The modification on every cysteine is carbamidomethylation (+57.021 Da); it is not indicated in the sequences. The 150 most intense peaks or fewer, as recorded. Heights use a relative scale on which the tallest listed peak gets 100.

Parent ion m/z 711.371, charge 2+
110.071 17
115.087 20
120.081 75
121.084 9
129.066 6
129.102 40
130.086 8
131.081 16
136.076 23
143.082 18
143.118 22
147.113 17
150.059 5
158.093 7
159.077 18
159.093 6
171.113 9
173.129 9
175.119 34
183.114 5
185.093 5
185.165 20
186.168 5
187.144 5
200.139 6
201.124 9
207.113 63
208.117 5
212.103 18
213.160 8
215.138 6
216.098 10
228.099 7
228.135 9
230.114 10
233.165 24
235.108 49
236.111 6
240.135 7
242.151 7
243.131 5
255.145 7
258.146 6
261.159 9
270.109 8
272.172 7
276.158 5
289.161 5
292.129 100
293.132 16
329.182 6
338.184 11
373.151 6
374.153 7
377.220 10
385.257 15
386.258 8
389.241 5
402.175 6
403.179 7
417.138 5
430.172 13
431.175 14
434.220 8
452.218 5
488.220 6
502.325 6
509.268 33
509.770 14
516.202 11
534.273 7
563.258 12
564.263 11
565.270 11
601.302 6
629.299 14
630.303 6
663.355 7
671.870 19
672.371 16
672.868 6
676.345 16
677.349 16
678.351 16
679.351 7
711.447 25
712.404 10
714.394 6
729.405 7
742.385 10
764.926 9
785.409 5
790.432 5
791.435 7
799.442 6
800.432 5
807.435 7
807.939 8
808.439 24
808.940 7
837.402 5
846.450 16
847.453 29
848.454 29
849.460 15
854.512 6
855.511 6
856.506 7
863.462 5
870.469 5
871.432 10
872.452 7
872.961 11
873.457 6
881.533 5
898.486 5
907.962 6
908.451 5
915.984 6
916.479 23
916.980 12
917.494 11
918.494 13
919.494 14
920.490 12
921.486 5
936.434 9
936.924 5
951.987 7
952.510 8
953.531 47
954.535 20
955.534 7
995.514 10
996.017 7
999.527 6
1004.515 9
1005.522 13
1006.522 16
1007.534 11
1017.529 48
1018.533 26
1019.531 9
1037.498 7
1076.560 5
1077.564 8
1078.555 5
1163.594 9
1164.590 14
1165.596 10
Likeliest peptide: SFGLPGDM(ox)VLLEK (0.90)
Modifications: oxidation on M8 | Monoisotopic mass: 1420.7272 Da | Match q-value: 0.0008 | From protein: Laminin subunit alpha-3 (LAMA3, Q16787) | Stretches of unproven order: S1-F2, P5-G6, D7-V9
What each peak is: 147.113 (y1), 276.158 (y2), 389.241 (y3), 502.325 (y4), 863.462 (y7), 1017.529 (y9), 509.268 (y9 2+), 235.108 (b2), 292.129 (b3), 129.102 (y1-H2O), 130.086 (y1-NH3), 258.146 (y2-H2O), 953.531 (y9-CH4SO), 999.527 (y9-H2O), 207.113 (a2), 270.109 (internal PGD), 629.299 (internal PGDM(ox)VL), 120.081 (imm. F), 121.084 (imm. F iso1), 208.117 (a2 iso1), 236.111 (b2 iso1), 293.132 (b3 iso1), 509.770 (y9 2+ iso1), 630.303 (internal PGDM(ox)VL iso1), 954.535 (y9-CH4SO iso1), 955.534 (y9-CH4SO iso2), 1018.533 (y9 iso1), 1019.531 (y9 iso2)

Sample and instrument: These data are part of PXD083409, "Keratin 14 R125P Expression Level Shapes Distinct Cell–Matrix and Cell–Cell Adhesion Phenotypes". Source organism: Homo sapiens. Enzyme used for proteolysis: trypsin. The mass spectrometer was Q Exactive HF.